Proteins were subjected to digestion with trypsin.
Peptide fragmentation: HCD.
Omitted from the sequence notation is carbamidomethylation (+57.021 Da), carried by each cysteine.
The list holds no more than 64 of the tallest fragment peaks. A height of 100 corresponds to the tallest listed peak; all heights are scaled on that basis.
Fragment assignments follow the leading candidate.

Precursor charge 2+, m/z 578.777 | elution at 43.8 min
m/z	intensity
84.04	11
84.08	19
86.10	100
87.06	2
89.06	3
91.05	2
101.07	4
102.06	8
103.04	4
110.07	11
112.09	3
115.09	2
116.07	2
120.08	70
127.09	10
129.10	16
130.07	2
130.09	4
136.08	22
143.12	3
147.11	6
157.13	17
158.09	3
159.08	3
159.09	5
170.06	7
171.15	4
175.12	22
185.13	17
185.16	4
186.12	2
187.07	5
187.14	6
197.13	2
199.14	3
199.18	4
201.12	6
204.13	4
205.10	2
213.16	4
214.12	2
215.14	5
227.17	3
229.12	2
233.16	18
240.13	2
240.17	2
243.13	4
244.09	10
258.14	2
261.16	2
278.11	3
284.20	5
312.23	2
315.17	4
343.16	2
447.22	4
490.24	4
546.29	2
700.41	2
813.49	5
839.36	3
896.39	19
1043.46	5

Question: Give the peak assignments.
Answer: imm L/I 86.10, imm F 120.08, y1 175.12, imm Y 136.08, y7 896.39, a2 233.16, imm E-H2O 84.04, imm E 102.06, imm W 159.09, y8 1043.46, y3 490.24, y1-NH3 158.09, imm R-NH3 112.09, y6 839.36, internal GGY 278.11, b2 261.16, internal FG 205.10

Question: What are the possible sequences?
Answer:
1. LFGGYEWER (confidence 0.95)

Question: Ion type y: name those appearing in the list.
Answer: y1, y3, y6, y7 and y8.

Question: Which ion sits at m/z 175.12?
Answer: The signal at m/z 175.12 corresponds to y1, namely the last residue (R), charge 1+.